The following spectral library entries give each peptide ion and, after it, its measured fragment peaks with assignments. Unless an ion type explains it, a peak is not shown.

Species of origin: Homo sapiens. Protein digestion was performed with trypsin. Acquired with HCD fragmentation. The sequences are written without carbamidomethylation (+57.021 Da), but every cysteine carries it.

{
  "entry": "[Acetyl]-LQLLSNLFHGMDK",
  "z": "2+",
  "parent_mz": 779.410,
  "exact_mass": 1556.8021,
  "peaks": {"110.071": [413, "imm H"], "120.081": [965, "imm F"], "128.107": [608, "a_1+"], "129.102": [313, "y_1-H2O+"], "130.086": [167, "y_1-NH3+"], "147.113": [219, "y_1+"], "173.128": [395, "LS-CO internal"], "199.181": [124, "LL-CO internal"], "200.140": [55, "NL-CO internal"], "201.123": [232, "LS internal"], "227.176": [152, "LL internal"], "228.135": [73, "NL internal"], "233.165": [52, "LF-CO internal"], "242.149": [311, "QL internal"], "256.166": [158, "a_2+"], "261.159": [60, "LF internal"], "262.140": [47, "y_2+"], "266.150": [328, "b_2-H2O+"], "284.160": [999, "b_2+"], "355.234": [47, "QLL internal"], "397.247": [342, "b_3+"], "450.202": [137, "y_4+"], "587.262": [216, "y_5+"], "734.336": [214, "y_6+"], "847.417": [128, "y_7+"], "961.459": [146, "y_8+"], "1030.484": [55, "y_9-H2O+"], "1048.485": [595, "y_9+"], "1161.573": [454, "y_10+"], "1274.660": [533, "y_11+"]}
}
Match confidence: 99%

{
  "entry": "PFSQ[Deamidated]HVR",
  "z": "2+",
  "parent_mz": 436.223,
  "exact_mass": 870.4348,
  "peaks": {"110.072": [48, "imm H"], "120.081": [291, "imm F"], "175.119": [115, "y_1+"], "217.134": [721, "a_2+"], "245.129": [272, "b_2+"], "411.249": [52, "y_3+"], "540.288": [56, "y_4+"], "627.320": [999, "y_5+"], "774.393": [416, "y_6+"]}
}
Match confidence: 98%

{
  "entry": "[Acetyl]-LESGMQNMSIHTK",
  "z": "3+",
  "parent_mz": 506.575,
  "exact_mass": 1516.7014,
  "peaks": {"110.071": [137, "imm H"], "128.107": [500, "a_1+"], "129.102": [999, "y_1-H2O+"], "130.086": [42, "y_1-NH3+"], "130.107": [31, "y_1-H2O+ isotope"], "147.112": [102, "y_1+"], "239.115": [34, "HT internal"], "248.161": [82, "y_2+"], "257.150": [122, "a_2+"], "260.105": [24, "MQ internal"], "267.134": [42, "b_2-H2O+"], "285.144": [92, "b_2+"], "338.183": [28, "SIH internal"], "367.210": [98, "y_3-H2O+"], "385.220": [192, "y_3+"], "411.184": [158, "b_4-H2O+"], "429.198": [213, "b_4+"], "498.309": [61, "y_4+"], "560.241": [36, "b_5+"], "567.324": [27, "y_5-H2O+"], "585.332": [210, "y_5+"], "716.374": [51, "y_6+"], "813.393": [37, "y_7-NH3+"], "830.414": [119, "y_7+"], "941.447": [41, "y_8-NH3+"]}
}
Match confidence: 99%

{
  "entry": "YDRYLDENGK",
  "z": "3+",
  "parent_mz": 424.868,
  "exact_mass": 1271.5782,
  "peaks": {"102.056": [65, "imm E"], "129.103": [376, "y_1-H2O+"], "130.086": [173, "y_1-NH3+"], "136.076": [999, "imm Y"], "147.113": [277, "y_1+"], "172.071": [17, "NG internal"], "186.124": [40, "y_2-H2O+"], "187.108": [21, "y_2-NH3+"], "204.135": [157, "y_2+"], "217.082": [43, "DE-CO internal"], "245.077": [13, "DE internal"], "272.136": [20, "DR internal"], "301.150": [53, "y_3-NH3+"], "318.177": [144, "y_3+"], "407.202": [52, "a_3+"], "418.170": [16, "b_3-NH3+"], "429.208": [49, "y_4-H2O+"], "430.195": [18, "y_4-NH3+"], "435.199": [100, "b_3+"], "447.220": [59, "y_4+"], "489.243": [15, "y_8-NH3++"], "497.753": [93, "y_8++"], "545.221": [14, "y_5-NH3+"], "546.255": [41, "y_9-H2O++"], "546.749": [60, "y_9-NH3++"], "548.281": [53, "DRYL internal"], "555.266": [258, "y_9++"], "562.248": [135, "y_5+"], "581.233": [13, "b_4-NH3+"], "598.259": [58, "b_4+"], "826.372": [17, "b_6+"]}
}
Match confidence: 99%